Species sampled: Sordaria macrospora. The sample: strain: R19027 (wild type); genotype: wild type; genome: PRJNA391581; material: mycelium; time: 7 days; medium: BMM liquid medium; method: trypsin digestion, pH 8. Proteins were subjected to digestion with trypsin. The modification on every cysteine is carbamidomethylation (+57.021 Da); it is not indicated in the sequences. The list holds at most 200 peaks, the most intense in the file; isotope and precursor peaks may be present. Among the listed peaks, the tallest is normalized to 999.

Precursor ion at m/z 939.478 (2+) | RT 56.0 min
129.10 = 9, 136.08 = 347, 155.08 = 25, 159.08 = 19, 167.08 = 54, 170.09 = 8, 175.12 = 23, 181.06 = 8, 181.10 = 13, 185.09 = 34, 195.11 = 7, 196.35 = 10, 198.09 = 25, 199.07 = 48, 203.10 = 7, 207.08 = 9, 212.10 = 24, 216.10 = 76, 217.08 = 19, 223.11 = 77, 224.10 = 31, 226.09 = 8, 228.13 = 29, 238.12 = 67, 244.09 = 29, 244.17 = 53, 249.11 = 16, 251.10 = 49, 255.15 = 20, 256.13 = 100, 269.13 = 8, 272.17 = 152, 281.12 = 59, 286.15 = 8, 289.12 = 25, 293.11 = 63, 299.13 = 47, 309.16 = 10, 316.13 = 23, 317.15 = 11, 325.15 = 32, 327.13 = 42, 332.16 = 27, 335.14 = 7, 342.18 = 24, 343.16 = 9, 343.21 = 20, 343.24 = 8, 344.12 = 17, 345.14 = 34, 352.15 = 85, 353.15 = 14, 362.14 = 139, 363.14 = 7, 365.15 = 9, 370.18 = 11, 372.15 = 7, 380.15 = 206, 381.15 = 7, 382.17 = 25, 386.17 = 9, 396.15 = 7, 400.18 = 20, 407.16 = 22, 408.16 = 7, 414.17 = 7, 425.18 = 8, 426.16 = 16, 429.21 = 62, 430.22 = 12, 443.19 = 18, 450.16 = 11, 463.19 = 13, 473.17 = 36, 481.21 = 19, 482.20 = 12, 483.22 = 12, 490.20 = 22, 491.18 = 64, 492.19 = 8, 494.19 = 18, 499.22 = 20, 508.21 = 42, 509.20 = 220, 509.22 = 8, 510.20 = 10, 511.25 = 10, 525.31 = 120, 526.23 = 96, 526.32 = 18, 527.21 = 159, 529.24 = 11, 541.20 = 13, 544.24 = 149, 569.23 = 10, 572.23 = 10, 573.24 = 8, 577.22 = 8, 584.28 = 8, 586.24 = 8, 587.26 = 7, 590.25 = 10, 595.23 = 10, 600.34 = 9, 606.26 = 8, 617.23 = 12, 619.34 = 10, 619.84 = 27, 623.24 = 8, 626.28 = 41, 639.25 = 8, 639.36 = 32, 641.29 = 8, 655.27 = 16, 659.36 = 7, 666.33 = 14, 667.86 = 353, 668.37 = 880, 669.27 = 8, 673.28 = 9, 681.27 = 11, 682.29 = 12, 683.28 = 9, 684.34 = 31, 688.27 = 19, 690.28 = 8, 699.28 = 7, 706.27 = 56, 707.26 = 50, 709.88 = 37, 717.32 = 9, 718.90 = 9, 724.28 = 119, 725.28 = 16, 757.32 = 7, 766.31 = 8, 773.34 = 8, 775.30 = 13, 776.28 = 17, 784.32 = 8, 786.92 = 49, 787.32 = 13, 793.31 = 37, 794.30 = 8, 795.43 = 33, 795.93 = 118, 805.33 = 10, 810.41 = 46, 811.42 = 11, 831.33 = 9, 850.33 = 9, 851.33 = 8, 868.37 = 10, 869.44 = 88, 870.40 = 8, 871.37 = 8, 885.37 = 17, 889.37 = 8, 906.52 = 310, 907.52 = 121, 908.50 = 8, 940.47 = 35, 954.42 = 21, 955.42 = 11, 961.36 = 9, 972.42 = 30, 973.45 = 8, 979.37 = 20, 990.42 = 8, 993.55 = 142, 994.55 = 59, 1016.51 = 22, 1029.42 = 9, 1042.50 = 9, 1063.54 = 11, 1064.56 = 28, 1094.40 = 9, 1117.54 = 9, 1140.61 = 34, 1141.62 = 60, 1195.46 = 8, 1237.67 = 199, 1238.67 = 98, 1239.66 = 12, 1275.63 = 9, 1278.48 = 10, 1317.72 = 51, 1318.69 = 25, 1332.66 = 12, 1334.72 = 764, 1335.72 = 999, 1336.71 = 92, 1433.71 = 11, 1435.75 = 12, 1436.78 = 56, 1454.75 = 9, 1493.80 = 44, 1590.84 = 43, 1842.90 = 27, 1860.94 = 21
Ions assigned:
y13 isotope 1335.72
y13 1334.72
y13++ 667.86
y9 906.52
y12 1237.67
b6-NH3 527.21
y2 272.17
b6 544.24
y10 993.55
y9 isotope 907.52
y5 525.31
int(PGT) 256.13
y12 isotope 1238.67
b6-H2O 526.23
int(PGT-H2O) 238.12
int(PPFS) 429.21
y10 isotope 994.55
int(SNP-H2O) 281.12
int(SNP) 299.13
y11 1140.61
y16++ 795.43
y6 639.36
int(PFS) 332.16
b3 289.12
int(PPF) 342.18
y1 175.12
y2-NH3 255.15
y5 isotope 526.32
b5 443.19
b5-NH3 426.16
int(PPFS) isotope 430.22
y12++ 619.34
b4 386.17
int(NPG) 269.13
b7 641.29
b5-H2O 425.18
Assignment: SSNPGTPPFSPGLNPGVPR
ID confidence: 99%
Mods: none; Calculated mass: 1876.9432 Da; Explained intensity: 46%; Taxon: Sordaria macrospora; Neutral mass: 1876.941 Da; Cleavage: one end was not made by the enzyme